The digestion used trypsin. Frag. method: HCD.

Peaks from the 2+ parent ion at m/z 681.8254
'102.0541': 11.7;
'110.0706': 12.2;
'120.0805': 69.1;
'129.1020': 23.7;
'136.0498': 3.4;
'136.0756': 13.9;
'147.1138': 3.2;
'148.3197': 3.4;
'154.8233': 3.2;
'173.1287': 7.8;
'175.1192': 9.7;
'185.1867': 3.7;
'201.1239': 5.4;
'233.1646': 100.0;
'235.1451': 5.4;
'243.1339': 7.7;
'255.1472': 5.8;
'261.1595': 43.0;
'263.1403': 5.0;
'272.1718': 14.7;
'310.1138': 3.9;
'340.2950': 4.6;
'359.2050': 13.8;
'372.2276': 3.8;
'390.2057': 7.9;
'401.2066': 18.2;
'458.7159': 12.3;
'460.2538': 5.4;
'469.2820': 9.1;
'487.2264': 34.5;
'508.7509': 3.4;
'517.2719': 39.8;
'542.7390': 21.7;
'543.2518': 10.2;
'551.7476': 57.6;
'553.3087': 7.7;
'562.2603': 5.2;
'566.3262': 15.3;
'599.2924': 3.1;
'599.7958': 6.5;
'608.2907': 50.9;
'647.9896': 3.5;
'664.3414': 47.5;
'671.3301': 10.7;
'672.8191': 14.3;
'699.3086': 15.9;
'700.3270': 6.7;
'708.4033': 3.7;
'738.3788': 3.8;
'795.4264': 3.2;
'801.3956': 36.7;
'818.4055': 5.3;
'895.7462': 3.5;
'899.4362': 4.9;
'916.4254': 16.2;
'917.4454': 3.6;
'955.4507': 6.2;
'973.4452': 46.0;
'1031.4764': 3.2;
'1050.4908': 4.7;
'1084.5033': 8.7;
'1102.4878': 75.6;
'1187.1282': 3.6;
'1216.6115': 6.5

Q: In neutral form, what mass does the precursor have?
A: Result 1361.636 Da; calc: (m/z − 1.00728) × 2.

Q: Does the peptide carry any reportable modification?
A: Yes. Present: deamidation on Q3.

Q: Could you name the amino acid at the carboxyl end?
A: Arginine [R].

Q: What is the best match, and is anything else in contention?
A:
1) FLQ(deam)GDHFGTSPR: 99%

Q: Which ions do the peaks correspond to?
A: 175.1192 [y1+ +R] | 272.1718 [y2+ +P] | 359.2050 [y3+ +S] | 460.2538 [y4+ +T] | 517.2719 [y5+ +G] | 664.3414 [y6+ +F] | 801.3956 [y7+ +H] | 401.2066 [y7++] | 916.4254 [y8+ +D] | 458.7159 [y8++] | 973.4452 [y9+ +G] | 487.2264 [y9++] | 1102.4878 [y10+ +Q(deam)] | 551.7476 [y10++] | 608.2907 [y11++ +L] | 261.1595 [b2+ +FL] | 390.2057 [b3+ +Q(deam)] | 699.3086 [b6+ +GDH] | 255.1472 [y2-NH3+] | 542.7390 [y10-H2O++] | 599.2924 [y11-H2O++] | 233.1646 [a2+] | 672.8191 [precursor-H2O++] | 243.1339 [int LQ(deam)] | 310.1138 [int GDH] | 110.0706 [Imm-H] | 120.0805 [Imm-F]